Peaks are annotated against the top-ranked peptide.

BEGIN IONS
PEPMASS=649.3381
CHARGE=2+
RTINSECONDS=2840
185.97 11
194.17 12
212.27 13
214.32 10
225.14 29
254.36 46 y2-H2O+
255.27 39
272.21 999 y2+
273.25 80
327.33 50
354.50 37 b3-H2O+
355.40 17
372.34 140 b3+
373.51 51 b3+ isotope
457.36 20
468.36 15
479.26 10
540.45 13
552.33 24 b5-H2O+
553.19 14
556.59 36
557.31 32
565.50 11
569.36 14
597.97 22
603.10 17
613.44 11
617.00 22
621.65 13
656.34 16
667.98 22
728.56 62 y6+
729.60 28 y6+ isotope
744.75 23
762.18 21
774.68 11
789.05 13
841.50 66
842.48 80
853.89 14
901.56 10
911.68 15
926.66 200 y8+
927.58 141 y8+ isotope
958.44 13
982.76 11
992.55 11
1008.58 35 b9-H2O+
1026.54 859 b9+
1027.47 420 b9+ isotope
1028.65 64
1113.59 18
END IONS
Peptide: GKWPTPPFDPR (99%)
Theoretical neutral mass: 1296.6615 Da | Explained intensity: 77% | Bonds covered: 3 of 10 | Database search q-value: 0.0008 | Protein: Cytochrome c oxidase subunit (COX6B2, A0A8D0ZCX2) | Position in protein: 12-22 | Observed mass: 1296.662 Da

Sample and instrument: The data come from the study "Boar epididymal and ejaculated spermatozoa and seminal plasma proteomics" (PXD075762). Sample from Sus scrofa domesticus. Experimental condition: strain: Pietrain; material: epididymal spermatozoa; health: mature fertile; fraction: gel band 19; extract: SDS extraction, SDS-PAGE in-gel tryptic digest. Digestion was done with trypsin. Measured on LTQ Orbitrap Velos (CID). Fragment masses are of low resolution, good to about 0.5 m/z.